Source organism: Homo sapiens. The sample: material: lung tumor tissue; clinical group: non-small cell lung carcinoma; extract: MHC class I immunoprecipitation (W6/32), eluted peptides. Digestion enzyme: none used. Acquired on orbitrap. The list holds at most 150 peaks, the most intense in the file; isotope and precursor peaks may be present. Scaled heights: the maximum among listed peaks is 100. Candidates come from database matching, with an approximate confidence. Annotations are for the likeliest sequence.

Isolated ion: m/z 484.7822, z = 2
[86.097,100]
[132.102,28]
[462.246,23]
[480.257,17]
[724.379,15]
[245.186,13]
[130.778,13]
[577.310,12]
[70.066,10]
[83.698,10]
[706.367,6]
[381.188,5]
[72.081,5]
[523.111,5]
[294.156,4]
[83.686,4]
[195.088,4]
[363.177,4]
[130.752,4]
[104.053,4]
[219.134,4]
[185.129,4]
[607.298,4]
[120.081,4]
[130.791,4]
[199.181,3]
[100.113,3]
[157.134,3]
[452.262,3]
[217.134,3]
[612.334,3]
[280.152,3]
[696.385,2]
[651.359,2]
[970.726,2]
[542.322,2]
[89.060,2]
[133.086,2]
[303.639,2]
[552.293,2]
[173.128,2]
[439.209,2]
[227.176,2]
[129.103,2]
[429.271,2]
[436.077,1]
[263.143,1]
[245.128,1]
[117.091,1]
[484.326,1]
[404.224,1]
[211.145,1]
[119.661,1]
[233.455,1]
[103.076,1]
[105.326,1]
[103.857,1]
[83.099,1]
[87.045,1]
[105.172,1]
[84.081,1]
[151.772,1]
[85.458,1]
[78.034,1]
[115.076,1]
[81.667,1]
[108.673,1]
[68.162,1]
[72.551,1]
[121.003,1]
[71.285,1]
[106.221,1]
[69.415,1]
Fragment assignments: y1 at 132.102; y2 at 245.186; b2 at 195.088; b3 at 294.156; b4 at 381.188; b5 at 480.257; b6 at 577.310; b7 at 724.379; y2-18 at 227.176; b4-18 at 363.177; b5-18 at 462.246; b6-18^2+ at 280.152; b7-18 at 706.367; a5 at 452.262; a7 at 696.385; internal PF-28 at 217.134; internal PF at 245.128; P immonium at 70.066; V immonium at 72.081; L/I immonium at 86.097; F immonium at 120.081
Likeliest peptide: GHVSVPFLL 0.99
Elemental formula: C47H73N11O11
Precursor mass error: +0.8 ppm
Share of listed intensity explained: 69%
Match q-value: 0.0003
Precursor neutral mass: 967.550 Da
Stretches of unproven order: G1-H2